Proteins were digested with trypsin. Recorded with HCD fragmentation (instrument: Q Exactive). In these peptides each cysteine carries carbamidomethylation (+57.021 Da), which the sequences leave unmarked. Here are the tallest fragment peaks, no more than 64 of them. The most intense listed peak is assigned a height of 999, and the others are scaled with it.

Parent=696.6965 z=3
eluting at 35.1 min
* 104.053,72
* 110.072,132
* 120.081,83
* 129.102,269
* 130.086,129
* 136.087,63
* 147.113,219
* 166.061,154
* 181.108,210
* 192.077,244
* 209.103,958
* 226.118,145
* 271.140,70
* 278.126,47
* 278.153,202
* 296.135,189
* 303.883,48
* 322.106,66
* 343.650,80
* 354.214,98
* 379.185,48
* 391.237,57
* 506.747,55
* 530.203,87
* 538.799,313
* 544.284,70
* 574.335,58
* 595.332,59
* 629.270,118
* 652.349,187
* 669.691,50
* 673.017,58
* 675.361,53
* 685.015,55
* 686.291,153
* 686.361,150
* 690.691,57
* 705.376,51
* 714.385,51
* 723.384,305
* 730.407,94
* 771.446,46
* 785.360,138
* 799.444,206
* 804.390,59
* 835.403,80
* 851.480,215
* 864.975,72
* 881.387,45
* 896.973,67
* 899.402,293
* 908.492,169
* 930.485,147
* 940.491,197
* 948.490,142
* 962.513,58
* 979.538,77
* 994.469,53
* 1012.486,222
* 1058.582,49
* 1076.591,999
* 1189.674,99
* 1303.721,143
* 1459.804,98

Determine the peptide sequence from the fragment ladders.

The precursor ion (m/z 696.6965, charge 3+) has a neutral mass of 2087.068 Da.

y series (read from the C-terminus; start 19.018, water plus a proton):
y1 147.113: +128.095 = K
y2 278.153: +131.040 = M
y3 391.237: +113.084 = L/I
y5 595.332: +204.095 = possibly F + G (order not shown)
y6 652.349: +57.017 = G
y7 723.384: +71.035 = A
y8 851.480: +128.096 = K
y9 979.538: +128.058 = Q
y10 1076.591: +97.053 = P
y11 1189.674: +113.083 = L/I
y12 1303.721: +114.047 = N
y 1459.804: +156.083 = possibly R, or G + V (order not shown)
Delta (MH+ - last y): 628.27 = residues not identified by this step

From a start of one proton (1.007), the b ions read from the N-terminal end:
b2 209.103: +208.096 = possibly A + H (order not shown)
b3 296.135: +87.032 = S
b5 530.203: +234.068 = possibly M(+15.99) + S (order not shown)
b6 629.270: +99.067 = V
b7 686.291: +57.021 = G
b8 785.360: +99.069 = V
b9 899.402: +114.042 = N
b10 1012.486: +113.084 = L/I

Sequence with mass gaps: (208.096 Da)S(234.068 Da)VGVNLPQKAG(204.095 Da)LMK. L = Leu or Ile.

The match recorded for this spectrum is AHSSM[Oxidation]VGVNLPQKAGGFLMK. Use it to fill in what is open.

208.096 = AH (calculated 208.096)
234.068 = SM[Oxidation] (calculated 234.067)
204.095 = GF (calculated 204.090)
Whole peptide: calculated 2087.066 Da, measured 2087.068.

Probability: 99%
Matched peaks: 1076.59 y10, 209.10 b2, 538.80 y10^2, 723.38 y7, 899.40 b9, 129.10 y1-18, 1012.49 b10, 147.11 y1, 851.48 y8, 181.11 a2, 278.15 y2, 940.49 y18^2, 296.14 b3, 652.35 y6, 908.49 y18-64^2, 686.29 b7, 226.12 internal-PQ, 1303.72 y12, 948.49 b10-64, 785.36 b8, 110.07 imm H, 130.09 y1-17, 629.27 b6, 1189.67 y11, 354.21 internal-PQK, 1459.80 y14, 730.41 y14^2, 530.20 b5, 120.08 imm F, 835.40 b9-64, 343.65 b7^2, 979.54 y9, 104.05 imm M, 864.98 y17-64^2, 271.14 internal-GVN, 896.97 y17^2, 322.11 internal-SSM[Oxidation], 595.33 y5, 673.02 y19^3, 962.51 y9-17, 391.24 y3, 690.69 p-18^3, 506.75 b10^2, 675.36 p-64^3, 994.47 b10-18, 278.13 b3-18, 881.39 b9-18